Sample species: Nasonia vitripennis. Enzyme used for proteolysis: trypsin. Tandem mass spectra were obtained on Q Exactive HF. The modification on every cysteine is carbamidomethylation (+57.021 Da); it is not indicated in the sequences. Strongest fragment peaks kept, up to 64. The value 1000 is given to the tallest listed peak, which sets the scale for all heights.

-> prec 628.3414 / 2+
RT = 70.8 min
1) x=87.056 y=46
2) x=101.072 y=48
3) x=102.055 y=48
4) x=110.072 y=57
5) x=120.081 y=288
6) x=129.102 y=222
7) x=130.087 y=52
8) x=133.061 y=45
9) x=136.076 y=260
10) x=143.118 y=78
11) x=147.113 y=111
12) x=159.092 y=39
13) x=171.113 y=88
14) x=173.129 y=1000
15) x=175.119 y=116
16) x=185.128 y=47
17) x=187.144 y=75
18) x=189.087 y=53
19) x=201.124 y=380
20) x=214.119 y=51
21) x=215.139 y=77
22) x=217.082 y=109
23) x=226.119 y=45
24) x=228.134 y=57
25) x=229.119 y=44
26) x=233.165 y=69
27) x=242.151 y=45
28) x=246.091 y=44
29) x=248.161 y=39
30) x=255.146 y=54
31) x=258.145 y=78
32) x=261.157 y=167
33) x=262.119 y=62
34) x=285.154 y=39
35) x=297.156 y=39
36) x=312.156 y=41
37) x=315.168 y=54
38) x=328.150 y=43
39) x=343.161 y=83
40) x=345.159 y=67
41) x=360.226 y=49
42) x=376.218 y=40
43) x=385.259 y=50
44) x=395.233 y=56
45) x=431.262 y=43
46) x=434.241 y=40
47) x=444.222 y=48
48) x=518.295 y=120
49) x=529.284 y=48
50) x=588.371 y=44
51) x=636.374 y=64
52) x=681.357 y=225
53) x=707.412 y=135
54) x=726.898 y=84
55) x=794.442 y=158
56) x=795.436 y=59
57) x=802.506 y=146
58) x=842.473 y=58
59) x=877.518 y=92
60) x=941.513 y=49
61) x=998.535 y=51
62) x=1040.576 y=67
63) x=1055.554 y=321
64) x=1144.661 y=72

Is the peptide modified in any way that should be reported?
None.

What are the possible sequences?
SLGGFLYSAVNK
Confidence: fairly confident, 90%

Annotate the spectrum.
87.056 -> immonium N; 120.081 -> immonium F; 129.102 -> y1-H2O; 130.087 -> y1-NH3; 136.076 -> immonium Y; 143.118 -> int LG-CO; 147.113 -> y1; 171.113 -> int LG; 173.129 -> a2; 201.124 -> b2; 214.119 -> int VN; 228.134 -> int LGG; 258.145 -> b3; 261.157 -> y2; 262.119 -> int GGF; 285.154 -> int AVN; 297.156 -> b4-H2O; 315.168 -> b4; 360.226 -> y3; 431.262 -> y4; 444.222 -> b5-H2O; 518.295 -> y5; 681.357 -> y6; 794.442 -> y7; 941.513 -> y8; 998.535 -> y9; 1055.554 -> y10

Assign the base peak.
m/z 173.129 represents a2, namely the first 2 residues (SL), charge 1+, minus CO.

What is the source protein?
BSD domain-containing protein (100121657, A0A7M7Q613), residues 163 to 174.

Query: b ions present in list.
b2, b3 and b4.

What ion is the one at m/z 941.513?
The ion y8 gives the peak at m/z 941.513; it corresponds to the last 8 residues (FLYSAVNK), charge 1+.